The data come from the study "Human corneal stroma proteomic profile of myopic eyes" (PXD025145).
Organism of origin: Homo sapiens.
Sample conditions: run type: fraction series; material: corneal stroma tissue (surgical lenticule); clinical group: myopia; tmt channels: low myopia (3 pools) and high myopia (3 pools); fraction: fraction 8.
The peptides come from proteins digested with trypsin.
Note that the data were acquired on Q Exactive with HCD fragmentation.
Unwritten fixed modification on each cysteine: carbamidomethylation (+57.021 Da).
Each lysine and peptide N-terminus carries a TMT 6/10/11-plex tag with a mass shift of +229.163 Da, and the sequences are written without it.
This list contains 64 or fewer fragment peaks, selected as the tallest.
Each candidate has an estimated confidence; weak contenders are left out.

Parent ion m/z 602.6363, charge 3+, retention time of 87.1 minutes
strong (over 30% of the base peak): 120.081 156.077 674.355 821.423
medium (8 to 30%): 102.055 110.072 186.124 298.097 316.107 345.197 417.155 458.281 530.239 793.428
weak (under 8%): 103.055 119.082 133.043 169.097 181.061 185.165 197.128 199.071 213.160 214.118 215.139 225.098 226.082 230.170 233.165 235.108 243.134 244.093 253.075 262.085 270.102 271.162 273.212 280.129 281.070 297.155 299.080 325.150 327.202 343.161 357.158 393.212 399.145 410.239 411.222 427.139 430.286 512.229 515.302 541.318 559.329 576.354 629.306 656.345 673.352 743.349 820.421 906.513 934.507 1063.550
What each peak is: [(156.08, "y1+"), (316.11, "y2+"), (417.16, "y3+"), (530.24, "y4+"), (629.31, "y5+"), (743.35, "y6+"), (345.20, "b1+"), (458.28, "b2+"), (559.33, "b3+"), (674.36, "b4+"), (821.42, "b5+"), (934.51, "b6+"), (1063.55, "b7+"), (298.10, "y2-H2O+"), (399.15, "y3-H2O+"), (512.23, "y4-H2O+"), (541.32, "b3-H2O+"), (656.35, "b4-H2O+"), (430.29, "a2+"), (793.43, "a5+"), (906.51, "a6+"), (185.17, "int. VL-CO"), (186.12, "int. NV-CO"), (197.13, "int. LT-H2O"), (213.16, "int. VL"), (214.12, "int. NV"), (215.14, "int. LT"), (226.08, "int. EN-H2O"), (243.13, "int. LE"), (244.09, "int. EN"), (262.09, "int. TC"), (325.15, "int. ENV-H2O"), (327.20, "int. NVL"), (343.16, "int. ENV"), (102.06, "imm E"), (110.07, "imm H"), (120.08, "imm F"), (133.04, "imm C(cam)"), (230.17, "cleaved tag")]
Matches:
* DLTDFLENVLTCH - secure, 99%
Modified residues: only the fixed ones
Calculated mass: 1804.8868 Da
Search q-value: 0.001
Source protein: Collagen alpha-3(VI) chain (COL6A3, P12111)
Protein's organism: Homo sapiens
Peptide ends: one end was not made by the enzyme
Residues the ladder does not order: none